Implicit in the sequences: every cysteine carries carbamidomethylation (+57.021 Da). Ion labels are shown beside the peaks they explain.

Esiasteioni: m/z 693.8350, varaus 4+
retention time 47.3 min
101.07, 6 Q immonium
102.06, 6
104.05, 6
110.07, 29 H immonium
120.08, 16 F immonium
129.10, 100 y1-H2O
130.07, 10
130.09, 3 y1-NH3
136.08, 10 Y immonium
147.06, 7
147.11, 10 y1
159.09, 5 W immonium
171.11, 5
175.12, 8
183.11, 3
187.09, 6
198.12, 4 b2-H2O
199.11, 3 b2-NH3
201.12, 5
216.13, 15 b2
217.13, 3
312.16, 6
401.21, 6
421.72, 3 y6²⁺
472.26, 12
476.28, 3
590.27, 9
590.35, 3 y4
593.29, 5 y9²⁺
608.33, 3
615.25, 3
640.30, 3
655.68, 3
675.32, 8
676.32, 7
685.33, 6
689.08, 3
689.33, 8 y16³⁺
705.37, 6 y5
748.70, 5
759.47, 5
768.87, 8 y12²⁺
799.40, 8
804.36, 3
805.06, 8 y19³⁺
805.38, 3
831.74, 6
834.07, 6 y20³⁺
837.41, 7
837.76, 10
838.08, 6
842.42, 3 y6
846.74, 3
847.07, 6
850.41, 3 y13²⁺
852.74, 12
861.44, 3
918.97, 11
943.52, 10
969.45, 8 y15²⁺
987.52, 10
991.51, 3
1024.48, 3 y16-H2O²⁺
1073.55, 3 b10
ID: SKGSFSIQHTYHVDIN[Deamidated]DHDWTRK (confidence 99%)
Calculated mass: 2771.3052 Da
Source protein: Semenogelin-2 (SEMG2, Q02383)
Protein's organism: Homo sapiens
Order not shown by the fragments: S1-K2, F5-I7, H9-T10, H12-D14, I15-D17, W20-R22

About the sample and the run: The analysed material came from Homo sapiens. Sample details: material: ejaculated spermatozoa. Proteins were digested with trypsin. The experiment used HCD for fragmentation.